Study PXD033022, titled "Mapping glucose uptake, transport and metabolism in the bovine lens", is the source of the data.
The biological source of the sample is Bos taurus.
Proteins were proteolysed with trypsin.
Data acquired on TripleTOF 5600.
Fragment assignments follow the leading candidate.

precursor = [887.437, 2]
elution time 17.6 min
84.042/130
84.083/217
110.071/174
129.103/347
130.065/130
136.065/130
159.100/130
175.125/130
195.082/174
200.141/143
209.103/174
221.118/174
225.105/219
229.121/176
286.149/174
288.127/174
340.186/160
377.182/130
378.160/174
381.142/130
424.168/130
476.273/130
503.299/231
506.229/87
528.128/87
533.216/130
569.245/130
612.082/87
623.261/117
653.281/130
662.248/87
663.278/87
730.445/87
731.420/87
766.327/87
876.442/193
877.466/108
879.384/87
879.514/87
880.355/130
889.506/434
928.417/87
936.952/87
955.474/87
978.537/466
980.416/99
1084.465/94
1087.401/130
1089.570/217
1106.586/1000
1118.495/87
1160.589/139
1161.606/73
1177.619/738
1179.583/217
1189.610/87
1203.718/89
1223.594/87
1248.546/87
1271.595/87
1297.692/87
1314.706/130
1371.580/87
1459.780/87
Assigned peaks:
  1106.586 y9
  1177.619 y10
  978.537 y8
  503.299 y4
  1089.570 y9-17
  110.071 imm. H
  1160.589 y10-17
  377.182 int(QTF)
  880.355 b8-17
  1314.706 y11
  879.384 b8-18
  1271.595 b11
  1297.692 y11-17
Plausible peptides:
  EWGSHAQTFQVQSIR	0.90
Molecular formula: C78H116N24O24
Explained intensity: 35%
Bonds covered: 5 of 14
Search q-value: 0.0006
From protein: Beta-crystallin A4 (CRYBA4, P11842)